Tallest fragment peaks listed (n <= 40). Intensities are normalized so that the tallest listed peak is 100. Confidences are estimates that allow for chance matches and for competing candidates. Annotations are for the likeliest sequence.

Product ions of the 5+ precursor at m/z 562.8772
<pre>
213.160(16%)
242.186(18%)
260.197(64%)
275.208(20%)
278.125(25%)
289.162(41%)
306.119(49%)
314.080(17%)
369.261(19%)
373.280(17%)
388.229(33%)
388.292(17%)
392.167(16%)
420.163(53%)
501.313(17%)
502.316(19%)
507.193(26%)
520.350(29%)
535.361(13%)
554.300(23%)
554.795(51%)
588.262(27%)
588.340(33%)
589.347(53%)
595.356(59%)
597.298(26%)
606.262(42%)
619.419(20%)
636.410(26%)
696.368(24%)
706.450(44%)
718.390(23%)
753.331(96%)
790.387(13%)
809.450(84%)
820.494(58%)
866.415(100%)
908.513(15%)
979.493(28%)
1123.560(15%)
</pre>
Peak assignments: 213.160 is b2+; 275.208 is y2+; 369.261 is b3+; 388.292 is y3+; 535.361 is y4+; 595.356 is b5+; 636.410 is y5+; 809.450 is b7+; 908.513 is b8+; 1123.560 is y9+
Call: LVRPEVDVM[+15.9949]C[+57.0215]TAFH[+15.9949]DNEETFLKK - less likely, 35%
Observed mass: 2809.350 Da

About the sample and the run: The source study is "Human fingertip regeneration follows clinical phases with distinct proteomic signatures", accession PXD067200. Derived from Homo sapiens. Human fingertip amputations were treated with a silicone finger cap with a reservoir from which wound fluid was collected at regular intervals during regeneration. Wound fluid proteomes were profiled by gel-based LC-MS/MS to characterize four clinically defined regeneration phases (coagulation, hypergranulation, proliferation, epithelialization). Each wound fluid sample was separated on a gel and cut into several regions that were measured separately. Recorded for this sample: material: wound fluid; clinical group: fingertip amputation wound; treatment: silicone finger cap. Digestion was done with trypsin. Measurements were performed with Q Exactive HF as the instrument.